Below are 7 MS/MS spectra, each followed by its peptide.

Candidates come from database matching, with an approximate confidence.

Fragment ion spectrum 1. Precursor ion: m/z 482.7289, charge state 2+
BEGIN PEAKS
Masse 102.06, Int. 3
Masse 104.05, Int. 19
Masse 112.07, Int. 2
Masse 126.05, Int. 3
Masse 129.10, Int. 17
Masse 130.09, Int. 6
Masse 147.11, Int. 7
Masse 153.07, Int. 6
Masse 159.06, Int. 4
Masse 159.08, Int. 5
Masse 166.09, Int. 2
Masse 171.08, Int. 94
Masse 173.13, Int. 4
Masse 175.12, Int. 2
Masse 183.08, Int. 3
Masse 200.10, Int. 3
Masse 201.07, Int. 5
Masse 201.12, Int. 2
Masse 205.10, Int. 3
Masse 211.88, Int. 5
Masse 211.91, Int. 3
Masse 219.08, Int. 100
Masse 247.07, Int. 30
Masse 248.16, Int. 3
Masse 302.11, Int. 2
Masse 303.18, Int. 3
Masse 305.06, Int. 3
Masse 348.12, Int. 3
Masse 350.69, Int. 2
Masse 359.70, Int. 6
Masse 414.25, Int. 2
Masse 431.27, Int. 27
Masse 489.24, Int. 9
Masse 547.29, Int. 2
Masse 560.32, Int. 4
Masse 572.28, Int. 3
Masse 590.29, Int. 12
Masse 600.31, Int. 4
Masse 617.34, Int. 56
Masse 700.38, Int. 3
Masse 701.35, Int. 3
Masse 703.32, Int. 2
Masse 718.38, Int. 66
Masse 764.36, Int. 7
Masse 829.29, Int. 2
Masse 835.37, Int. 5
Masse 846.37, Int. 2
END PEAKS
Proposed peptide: DMTGEQRK
Confidence: confident, 99%
Backbone bonds with an ion: 5 of 7; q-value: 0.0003; Species: Bacillus subtilis
Peak labels:
imm(E)	102.06
imm(M)	104.05
y1-H2O	129.10
y1-NH3	130.09
y1	147.11
TG internal	159.08
a2	219.08
b2	247.07
b3	348.12
y6-H2O 2+	350.69
y6 2+	359.70
y3-NH3	414.25
y3	431.27
y4	560.32
y5-NH3	600.31
y5	617.34
y6-H2O	700.38
y6-NH3	701.35
y6	718.38

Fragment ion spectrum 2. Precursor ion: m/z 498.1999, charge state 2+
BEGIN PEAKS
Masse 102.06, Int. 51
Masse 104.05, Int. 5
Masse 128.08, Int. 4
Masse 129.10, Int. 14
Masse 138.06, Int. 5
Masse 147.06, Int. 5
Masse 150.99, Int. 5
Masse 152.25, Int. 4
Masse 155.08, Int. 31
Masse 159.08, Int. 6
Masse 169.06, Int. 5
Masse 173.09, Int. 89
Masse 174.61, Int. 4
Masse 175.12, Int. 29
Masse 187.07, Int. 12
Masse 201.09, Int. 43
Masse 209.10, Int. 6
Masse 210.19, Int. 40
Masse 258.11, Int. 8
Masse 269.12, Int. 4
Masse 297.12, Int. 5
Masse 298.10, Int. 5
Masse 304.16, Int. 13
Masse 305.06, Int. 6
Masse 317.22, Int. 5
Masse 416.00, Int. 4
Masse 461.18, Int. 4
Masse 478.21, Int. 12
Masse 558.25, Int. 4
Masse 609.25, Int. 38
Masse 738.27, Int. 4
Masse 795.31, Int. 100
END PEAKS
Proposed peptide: AEGEMC[+71.0371]ER
Confidence: probable, 90%
Species: Bacillus subtilis
Peak labels:
imm(E)	102.06
imm(M)	104.05
EG-CO internal	159.08
EG-H2O internal	169.06
a2	173.09
y1	175.12
EG internal	187.07
b2	201.09
b3	258.11
y2	304.16
y3-NH3	461.18
y3	478.21
y4	609.25
y6	795.31

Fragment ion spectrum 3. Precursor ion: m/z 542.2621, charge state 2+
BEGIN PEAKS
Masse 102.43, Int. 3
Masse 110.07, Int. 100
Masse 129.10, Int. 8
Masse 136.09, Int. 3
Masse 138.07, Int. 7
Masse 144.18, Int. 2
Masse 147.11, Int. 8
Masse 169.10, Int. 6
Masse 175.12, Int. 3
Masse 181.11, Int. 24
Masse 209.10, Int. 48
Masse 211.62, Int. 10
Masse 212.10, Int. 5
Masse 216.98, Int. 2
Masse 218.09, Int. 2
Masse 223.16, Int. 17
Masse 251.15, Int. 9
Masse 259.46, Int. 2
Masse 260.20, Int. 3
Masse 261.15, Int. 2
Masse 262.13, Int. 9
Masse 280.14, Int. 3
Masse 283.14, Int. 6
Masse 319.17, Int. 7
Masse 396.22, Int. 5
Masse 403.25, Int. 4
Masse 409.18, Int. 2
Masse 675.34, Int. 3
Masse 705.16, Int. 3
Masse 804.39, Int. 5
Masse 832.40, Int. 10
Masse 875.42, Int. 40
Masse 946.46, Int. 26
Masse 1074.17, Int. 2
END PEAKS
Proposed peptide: HAAENLESGR
Confidence: confident, 99%
Backbone bonds with an ion: 6 of 9; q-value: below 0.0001; Species: Bacillus subtilis
Peak labels:
imm(H)	110.07
y1	175.12
a2	181.11
b2	209.10
b3-H2O	262.13
b3	280.14
y3	319.17
b4	409.18
y6	675.34
y7	804.39
y8	875.42
y9	946.46

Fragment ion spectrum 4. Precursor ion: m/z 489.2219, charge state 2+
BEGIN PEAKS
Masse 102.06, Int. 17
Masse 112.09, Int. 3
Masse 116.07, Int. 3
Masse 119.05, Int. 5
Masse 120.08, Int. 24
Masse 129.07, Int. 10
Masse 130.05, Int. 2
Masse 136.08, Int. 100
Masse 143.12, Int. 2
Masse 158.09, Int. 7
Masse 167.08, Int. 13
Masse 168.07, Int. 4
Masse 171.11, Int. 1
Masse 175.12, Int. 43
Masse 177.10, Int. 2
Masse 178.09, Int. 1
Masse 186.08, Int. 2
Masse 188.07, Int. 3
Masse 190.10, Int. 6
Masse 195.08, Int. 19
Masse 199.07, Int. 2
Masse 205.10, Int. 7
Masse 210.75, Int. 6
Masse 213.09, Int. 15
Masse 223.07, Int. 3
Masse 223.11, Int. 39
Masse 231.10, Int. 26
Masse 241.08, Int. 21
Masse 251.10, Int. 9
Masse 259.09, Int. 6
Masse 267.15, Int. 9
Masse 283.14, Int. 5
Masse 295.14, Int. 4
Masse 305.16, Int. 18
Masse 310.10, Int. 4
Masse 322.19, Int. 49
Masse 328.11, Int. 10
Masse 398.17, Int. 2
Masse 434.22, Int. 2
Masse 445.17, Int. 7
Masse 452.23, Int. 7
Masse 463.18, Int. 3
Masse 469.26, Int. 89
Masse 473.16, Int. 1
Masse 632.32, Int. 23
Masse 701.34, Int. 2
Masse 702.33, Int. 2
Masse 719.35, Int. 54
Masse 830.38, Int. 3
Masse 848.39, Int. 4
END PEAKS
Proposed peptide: EESYFFR
Confidence: confident, 99%
Backbone bonds with an ion: 6 of 6; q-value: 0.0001; Species: Bacillus subtilis
Peak labels:
a1	102.06
imm(R-NH3)	112.09
imm(F)	120.08
imm(Y)	136.08
y1-NH3	158.09
y1	175.12
SY-CO internal	223.11
a2	231.10
b2-H2O	241.08
SY internal	251.10
b2	259.09
FF-CO internal	267.15
FF internal	295.14
y2-NH3	305.16
y2	322.19
b3-H2O	328.11
SYF internal	398.17
y3-NH3	452.23
y3	469.26
y4	632.32
y5-H2O	701.34
y5-NH3	702.33
y5	719.35
y6-H2O	830.38
y6	848.39

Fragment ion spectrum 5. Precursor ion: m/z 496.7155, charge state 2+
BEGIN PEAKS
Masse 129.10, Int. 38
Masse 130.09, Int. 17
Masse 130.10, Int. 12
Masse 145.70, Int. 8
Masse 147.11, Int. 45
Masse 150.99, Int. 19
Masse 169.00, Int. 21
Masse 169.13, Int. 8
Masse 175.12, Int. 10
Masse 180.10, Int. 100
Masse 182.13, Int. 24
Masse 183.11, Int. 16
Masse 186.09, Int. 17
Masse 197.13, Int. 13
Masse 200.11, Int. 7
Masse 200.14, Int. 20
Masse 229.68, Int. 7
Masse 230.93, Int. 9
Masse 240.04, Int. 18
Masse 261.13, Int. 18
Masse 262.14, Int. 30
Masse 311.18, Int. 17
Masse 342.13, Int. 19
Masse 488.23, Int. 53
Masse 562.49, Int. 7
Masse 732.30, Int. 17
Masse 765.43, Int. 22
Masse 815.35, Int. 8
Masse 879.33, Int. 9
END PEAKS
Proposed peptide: LM(+15.99)DEPEDK
Confidence: confident, 99%
Backbone bonds with an ion: 5 of 7; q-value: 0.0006; Species: Bacillus subtilis
Peak labels:
y1-H2O	129.10
y1-NH3	130.09
y1	147.11
b2-CH4SO	197.13
b2	261.13
y2	262.14
DEP internal	342.13
y4	488.23
y6	732.30
y7	879.33

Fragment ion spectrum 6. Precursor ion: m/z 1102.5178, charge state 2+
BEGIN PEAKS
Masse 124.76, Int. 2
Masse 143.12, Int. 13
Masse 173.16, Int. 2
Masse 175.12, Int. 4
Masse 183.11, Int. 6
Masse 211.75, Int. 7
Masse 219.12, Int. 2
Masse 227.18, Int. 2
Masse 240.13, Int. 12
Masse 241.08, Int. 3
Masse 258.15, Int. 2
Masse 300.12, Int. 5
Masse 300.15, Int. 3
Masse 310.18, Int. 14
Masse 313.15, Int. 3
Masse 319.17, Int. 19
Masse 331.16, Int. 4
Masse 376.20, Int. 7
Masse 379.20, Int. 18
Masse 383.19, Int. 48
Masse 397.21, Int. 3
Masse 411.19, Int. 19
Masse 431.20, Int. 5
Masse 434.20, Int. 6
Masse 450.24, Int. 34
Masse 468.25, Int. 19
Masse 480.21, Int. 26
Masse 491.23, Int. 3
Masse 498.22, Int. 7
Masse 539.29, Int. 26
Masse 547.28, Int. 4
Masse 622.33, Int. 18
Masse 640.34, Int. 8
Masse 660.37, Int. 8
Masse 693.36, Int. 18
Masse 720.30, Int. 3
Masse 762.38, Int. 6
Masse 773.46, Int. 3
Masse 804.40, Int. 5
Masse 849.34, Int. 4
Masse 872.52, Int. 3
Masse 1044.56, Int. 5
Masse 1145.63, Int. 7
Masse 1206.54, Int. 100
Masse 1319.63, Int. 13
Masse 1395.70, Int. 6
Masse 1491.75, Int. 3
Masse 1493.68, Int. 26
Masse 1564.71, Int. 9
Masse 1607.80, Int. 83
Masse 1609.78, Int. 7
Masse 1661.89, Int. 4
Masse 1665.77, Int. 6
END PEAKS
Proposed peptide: [-17.0265]-QVVSAATAC[+71.0371]IPFLENDDSNR
Confidence: probable, 90%
Species: Bacillus subtilis
Peak labels:
y1	175.12
a2	183.11
VSA-H2O internal	240.13
VSA internal	258.15
b3	310.18
SAAT internal	331.16
y3	376.20
b4-H2O	379.20
b4	397.21
b5-H2O	450.24
b5	468.25
y4	491.23
b6	539.29
b7-H2O	622.33
b7	640.34
b8-H2O	693.36
y6	720.30
y7	849.34
y10	1206.54
y11	1319.63
y12	1493.68
y13	1564.71
y14	1665.77

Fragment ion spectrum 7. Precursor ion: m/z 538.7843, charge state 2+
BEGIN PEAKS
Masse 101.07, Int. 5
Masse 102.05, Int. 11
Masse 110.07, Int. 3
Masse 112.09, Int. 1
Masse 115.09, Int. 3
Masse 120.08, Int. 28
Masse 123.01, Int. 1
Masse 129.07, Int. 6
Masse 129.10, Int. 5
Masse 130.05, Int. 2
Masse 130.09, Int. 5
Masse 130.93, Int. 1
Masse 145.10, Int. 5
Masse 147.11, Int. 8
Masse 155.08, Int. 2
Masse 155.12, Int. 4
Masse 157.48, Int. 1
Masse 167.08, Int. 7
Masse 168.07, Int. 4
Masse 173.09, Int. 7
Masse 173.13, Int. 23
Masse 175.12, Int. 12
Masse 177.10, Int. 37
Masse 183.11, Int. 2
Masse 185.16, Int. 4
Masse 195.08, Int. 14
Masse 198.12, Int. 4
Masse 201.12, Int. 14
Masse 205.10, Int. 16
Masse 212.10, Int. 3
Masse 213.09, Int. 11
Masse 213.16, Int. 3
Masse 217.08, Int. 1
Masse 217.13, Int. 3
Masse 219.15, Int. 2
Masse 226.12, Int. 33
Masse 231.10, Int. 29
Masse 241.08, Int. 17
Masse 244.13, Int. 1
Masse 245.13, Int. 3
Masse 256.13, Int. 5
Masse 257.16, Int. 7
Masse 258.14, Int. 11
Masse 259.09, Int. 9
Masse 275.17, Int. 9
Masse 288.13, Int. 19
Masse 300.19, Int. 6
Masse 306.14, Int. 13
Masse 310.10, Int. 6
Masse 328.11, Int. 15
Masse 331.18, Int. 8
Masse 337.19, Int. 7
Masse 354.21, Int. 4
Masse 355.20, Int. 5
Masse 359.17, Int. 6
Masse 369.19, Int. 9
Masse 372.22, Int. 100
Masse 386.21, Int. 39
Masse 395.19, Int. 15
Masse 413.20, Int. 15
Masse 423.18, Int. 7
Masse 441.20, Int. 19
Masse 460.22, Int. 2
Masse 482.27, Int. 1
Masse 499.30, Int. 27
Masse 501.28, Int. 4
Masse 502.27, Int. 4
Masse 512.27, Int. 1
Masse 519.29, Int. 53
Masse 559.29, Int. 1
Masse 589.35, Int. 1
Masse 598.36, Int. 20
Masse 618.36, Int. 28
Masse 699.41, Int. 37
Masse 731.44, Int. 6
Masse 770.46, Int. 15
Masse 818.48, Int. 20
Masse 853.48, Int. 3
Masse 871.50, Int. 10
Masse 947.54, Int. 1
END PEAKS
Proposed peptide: EESLVFPQK
Confidence: confident, 99%
Backbone bonds with an ion: 7 of 8; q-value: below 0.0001; Species: Bacillus subtilis
Peak labels:
imm(Q)	101.07
a1	102.05
imm(F)	120.08
y1-H2O	129.10
y1-NH3	130.09
y1	147.11
SL-CO internal	173.13
SL-H2O internal	183.11
LV-CO internal	185.16
PQ-CO internal	198.12
SL internal	201.12
LV internal	213.16
ES internal	217.08
FP-CO internal	217.13
PQ internal	226.12
a2	231.10
b2-H2O	241.08
FP internal	245.13
y2-H2O	257.16
y2-NH3	258.14
b2	259.09
y2	275.17
SLV internal	300.19
b3-H2O	328.11
y3-H2O	354.21
y3-NH3	355.20
y3	372.22
b4-H2O	441.20
y4-H2O	501.28
y4-NH3	502.27
y4	519.29
y5	618.36
y6	731.44
y7	818.48

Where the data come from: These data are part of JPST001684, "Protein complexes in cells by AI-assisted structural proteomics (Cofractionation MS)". Species: Bacillus subtilis subsp. subtilis str. 168. The protease here was trypsin. MS/MS acquired on Q Exactive.